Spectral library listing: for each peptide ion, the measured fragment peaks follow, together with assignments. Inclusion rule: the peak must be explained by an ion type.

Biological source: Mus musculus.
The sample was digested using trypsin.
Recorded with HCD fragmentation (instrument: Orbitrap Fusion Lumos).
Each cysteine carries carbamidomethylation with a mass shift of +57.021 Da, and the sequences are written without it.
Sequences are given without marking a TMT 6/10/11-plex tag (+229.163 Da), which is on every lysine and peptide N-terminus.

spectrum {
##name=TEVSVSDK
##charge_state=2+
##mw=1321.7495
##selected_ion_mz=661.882
       M/Z     Height assignment
   230.170       1000 intact tag
   303.222         82         a1
   331.218        122         b1
   376.276        915         y1
   432.265        127         a2
   460.260        515         b2
   491.302        128         y2
   531.333        177         a3
   559.329        294         b3
   578.334        339         y3
   628.349         65     b4-H2O
   646.360        311         b4
   652.877        132 precursor-H2O^2
   677.402        202         y4
   717.433         58         a5
   727.418         65     b5-H2O
   745.429        183         b5
   764.436        300         y5
   832.461        113         b6
   863.502        215         y6
   947.487        475         b7
   992.544        144         y7
}
Conf.: very high, 99%

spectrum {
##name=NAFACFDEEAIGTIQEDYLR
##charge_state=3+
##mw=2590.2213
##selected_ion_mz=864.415
       M/Z     Height assignment
   120.081       1000     imm. F
   136.076        501     imm. Y
   175.119        307         y1
   230.170        876 intact tag
   415.251        221         b2
   423.133        312 internal CFD
   451.266        231         y3
   562.317        323         b3
   633.356        658         b4
   793.386        608         b5
   823.393        244         y6
   912.462        188         a6
   940.457        231         b6
  1055.482        530         b7
  1076.531        208     y9-H2O
  1094.549        822         y9
  1184.515        245         b8
  1207.630        370        y10
  1278.667        361        y11
  1313.571        208         b9
  1384.604        227        b10
}
Conf.: very high, 99%

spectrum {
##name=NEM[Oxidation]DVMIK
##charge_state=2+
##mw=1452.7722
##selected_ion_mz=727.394
       M/Z     Height assignment
   230.170        302 intact tag
   316.218         56         a1
   344.213         92         b1
   376.276        254         y1
   445.261        107         a2
   473.256        104         b2
   489.360        102         y2
   556.293         28   b3-CH4SO
   620.400        141         y3
   671.320        282   b4-CH4SO
   695.394       1000 precursor-CH4SO^2
   719.468        125         y4
   735.318         54         b4
   770.388        147   b5-CH4SO
   834.388         28         b5
   834.495         55         y5
   901.428        168   b6-CH4SO
   917.532         83   y6-CH4SO
   965.429         45         b6
  1014.511         78   b7-CH4SO
  1046.573         56   y7-CH4SO
  1078.517         20         b7
}
Conf.: very high, 99%

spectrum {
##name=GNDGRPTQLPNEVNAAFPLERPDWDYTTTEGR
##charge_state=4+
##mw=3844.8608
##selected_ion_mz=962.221
       M/Z     Height assignment
   120.081        178     imm. F
   175.119        200         y1
   212.103        138 internal PN
   230.170        165 intact tag
   232.140        543         y2
   341.146        201 internal PNE
   365.196        150       b5^2
   516.262        793         b3
   528.276        176       b8^2
   584.818        262       b9^2
   690.366        233      b11^2
   712.358        402     b5-NH3
   748.843        152      y12^2
   749.344        155  y12^2 13C
   754.887        527      b12^2
   755.388        637  b12^2 13C
   804.421        243      b13^2
   804.922        278  b13^2 13C
   827.390       1000         y7
   861.442        383      b14^2
   861.943        474  b14^2 13C
   896.961        388      b15^2
   906.798        275      b23^3
   907.133        708  b23^3 13C
   918.431        130      y15^2
   918.933        230  y15^2 13C
   932.480        408      b16^2
   932.981        546  b16^2 13C
   957.971        156 precursor-NH3^4
   958.221        549 precursor-NH3^4 13C
   958.469        415 precursor-NH3^4 13C2
  1006.013        202      b17^2
  1006.515        303  b17^2 13C
  1038.517        247     b8-NH3
  1102.568        186  b19-NH3^2
  1120.024        197      y19^2
  1120.526        410  y19^2 13C
  1128.496        901         y9
  1151.600        191     b9-NH3
  1339.628        205      y23^2
}
Conf.: very high, 99%

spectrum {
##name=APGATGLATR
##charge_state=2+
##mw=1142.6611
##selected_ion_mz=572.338
       M/Z     Height assignment
   155.081         21 internal PG
   158.092         42     y1-NH3
   175.119        196         y1
   226.118         30 internal PGA
   230.170        498 intact tag
   259.140         51     y2-NH3
   273.212        302         a1
   276.167         21         y2
   301.207        380         b1
   327.167         22 internal PGAT
   330.177         37     y3-NH3
   384.188         31 internal PGATG
   422.238         27       y9^2
   455.281         27         b3
   497.272         43 internal PGATGL
   498.323         21         a4
   517.309         31         y5
   526.319         49         b4
   563.333         51 precursor-H2O^2
   618.356         37         y6
   627.365         38         b5
   684.387        275         b6
   689.393         23         y7
   746.415        115         y8
   769.476         65         a7
   797.471        154         b7
   825.457         34     y9-H2O
   826.441         74     y9-NH3
   843.467       1000         y9
   868.508        120         b8
}
Conf.: very high, 99%